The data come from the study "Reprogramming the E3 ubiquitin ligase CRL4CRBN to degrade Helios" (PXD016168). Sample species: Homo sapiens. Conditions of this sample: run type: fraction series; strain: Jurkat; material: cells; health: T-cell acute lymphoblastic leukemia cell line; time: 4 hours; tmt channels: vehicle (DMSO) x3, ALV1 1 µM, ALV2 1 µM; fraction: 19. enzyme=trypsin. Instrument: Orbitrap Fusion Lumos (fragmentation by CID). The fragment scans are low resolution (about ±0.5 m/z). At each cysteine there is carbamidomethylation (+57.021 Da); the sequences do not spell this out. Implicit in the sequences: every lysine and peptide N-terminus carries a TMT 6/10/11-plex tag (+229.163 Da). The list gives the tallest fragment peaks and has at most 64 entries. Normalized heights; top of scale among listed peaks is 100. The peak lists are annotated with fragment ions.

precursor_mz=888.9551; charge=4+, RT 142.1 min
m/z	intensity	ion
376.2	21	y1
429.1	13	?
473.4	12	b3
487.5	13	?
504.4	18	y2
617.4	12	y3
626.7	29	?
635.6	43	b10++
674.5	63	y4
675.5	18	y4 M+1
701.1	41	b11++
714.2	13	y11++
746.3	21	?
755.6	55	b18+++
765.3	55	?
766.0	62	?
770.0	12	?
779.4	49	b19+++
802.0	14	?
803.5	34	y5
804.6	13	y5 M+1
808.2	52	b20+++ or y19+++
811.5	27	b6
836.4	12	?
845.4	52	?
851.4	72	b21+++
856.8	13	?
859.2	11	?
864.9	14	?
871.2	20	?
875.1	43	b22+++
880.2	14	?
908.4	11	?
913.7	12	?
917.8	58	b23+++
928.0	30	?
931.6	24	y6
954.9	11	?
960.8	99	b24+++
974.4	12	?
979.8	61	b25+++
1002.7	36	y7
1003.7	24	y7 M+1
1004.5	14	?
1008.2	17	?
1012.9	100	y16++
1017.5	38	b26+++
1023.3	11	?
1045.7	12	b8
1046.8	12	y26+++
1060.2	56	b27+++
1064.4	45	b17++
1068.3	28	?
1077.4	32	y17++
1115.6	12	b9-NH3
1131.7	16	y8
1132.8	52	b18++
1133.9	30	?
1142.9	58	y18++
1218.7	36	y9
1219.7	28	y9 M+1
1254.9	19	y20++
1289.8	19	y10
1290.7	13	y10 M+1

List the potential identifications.
SVGPLQYASHMEPQVCLHASEAQEGLQK - 99%

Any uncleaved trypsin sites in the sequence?
There are none.